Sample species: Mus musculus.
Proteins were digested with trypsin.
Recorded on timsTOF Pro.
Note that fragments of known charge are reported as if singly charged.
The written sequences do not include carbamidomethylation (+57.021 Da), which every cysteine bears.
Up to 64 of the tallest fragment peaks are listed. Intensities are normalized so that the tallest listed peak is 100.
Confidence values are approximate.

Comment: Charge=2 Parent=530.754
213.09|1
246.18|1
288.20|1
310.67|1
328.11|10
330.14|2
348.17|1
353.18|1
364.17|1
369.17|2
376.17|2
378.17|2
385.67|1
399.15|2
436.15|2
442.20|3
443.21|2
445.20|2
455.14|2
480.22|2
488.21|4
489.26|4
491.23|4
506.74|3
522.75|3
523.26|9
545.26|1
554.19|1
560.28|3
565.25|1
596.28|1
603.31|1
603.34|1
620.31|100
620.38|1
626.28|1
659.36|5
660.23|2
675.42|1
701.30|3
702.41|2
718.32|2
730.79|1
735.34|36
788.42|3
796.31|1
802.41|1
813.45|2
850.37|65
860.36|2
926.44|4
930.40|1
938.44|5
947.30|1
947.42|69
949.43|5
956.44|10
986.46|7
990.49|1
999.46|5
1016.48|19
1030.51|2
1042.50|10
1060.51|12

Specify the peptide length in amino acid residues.
It contains 9 residues.

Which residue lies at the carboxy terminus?
Arginine [R].

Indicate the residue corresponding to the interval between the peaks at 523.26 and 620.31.
Between the peaks lies a gap of 97.05, matching proline (P), for which the residue mass is 97.05.

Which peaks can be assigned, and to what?
523.26 y4 | 620.31 y5 +P | 735.34 y6 +D | 850.37 y7 +D | 947.42 y8 +P | 718.32 y6-NH3 | 930.40 y8-NH3 | 1060.51 precursor | 213.09 int. PD | 328.11 int. PDD

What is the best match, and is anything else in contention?
IPDDPANYR (0.99)